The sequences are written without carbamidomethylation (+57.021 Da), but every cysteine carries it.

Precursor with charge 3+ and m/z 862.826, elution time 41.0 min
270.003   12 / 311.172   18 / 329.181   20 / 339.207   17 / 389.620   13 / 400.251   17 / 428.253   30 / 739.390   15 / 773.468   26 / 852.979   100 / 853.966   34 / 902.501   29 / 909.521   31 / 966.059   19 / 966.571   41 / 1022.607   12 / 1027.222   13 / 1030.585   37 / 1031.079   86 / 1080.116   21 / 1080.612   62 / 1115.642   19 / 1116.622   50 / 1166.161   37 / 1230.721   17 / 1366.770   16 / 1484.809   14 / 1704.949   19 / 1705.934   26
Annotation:
- 773.47: y(6)
- 1704.95: y(14)
- 852.98: y(14)++
- 909.52: y(15)++
- 966.06: y(16)++
- 1030.59: y(17)++
- 1080.12: y(18)++
- 1115.64: y(19)++
- 1166.16: y(20)++
- 428.25: b(5)
- 739.39: y(12)-NH3++
- 339.21: b(4)-H2O
- 329.18: int. GVTA
- 1031.08: y(17)++ M+1
Best candidate: VGVTAVELLPIQHIVDEPFLIQR
P(correct): 99%
Mods: none; Calculated monoisotopic mass: 2585.4581 Da; Share of listed intensity explained: 56%; Bond coverage: 8 of 22; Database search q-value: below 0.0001; Observed mass: 2585.456 Da; Stretches of unproven order: V1-V3, P10-E17, P18-R23

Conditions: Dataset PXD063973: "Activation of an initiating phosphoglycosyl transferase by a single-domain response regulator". The sample originates from Myxococcus xanthus DK 1622. The sample: strain: DK1622 background; material: cells. Proteolysis: trypsin. Mass spectrometer: Orbitrap Exploris 480. Fragmentation method: HCD.